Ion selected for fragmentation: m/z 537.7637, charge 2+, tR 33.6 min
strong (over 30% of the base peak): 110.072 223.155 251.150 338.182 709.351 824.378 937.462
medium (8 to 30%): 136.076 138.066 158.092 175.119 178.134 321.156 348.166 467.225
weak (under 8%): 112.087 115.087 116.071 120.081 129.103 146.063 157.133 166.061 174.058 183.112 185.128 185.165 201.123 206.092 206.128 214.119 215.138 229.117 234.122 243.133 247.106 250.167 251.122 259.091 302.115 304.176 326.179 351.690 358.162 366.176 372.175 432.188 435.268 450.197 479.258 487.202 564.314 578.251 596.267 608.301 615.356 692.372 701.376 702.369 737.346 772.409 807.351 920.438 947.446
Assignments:
y1: 175.119
y2: 338.182
y3: 467.225
y4: 596.267
y5: 709.351
y6: 824.378
y7: 937.462
b2: 251.150
b3: 366.176
b4: 479.258
b5: 608.301
b6: 737.346
y1-NH3: 158.092
y2-NH3: 321.156
y3-NH3: 450.197
y4-H2O: 578.251
y6-NH3: 807.351
y7-NH3: 920.438
b3-H2O: 348.166
a2: 223.155
internal-LD-CO: 201.123
internal-LE-CO: 215.138
internal-LD: 229.117
internal-LE: 243.133
internal-EE: 259.091
internal-DLE: 358.162
internal-LEE: 372.175
internal-DLEE: 487.202
imm(H): 110.072
imm(R-NH3): 112.087
imm(Y): 136.076
Interpretation: HLDLEEYR
Confidence in the match: near certain
Lower-ranked matches: none in contention
Mods: none; Precursor mass error: -1.2 ppm; Share of listed intensity explained: 81%; Protein match: Beta-Ala-His dipeptidase (CNDP1, Q96KN2); Location: 314-321; Organism: Homo sapiens; Order not shown by the fragments: none

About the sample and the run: Source organism: Homo sapiens. Peptides were fragmented with HCD.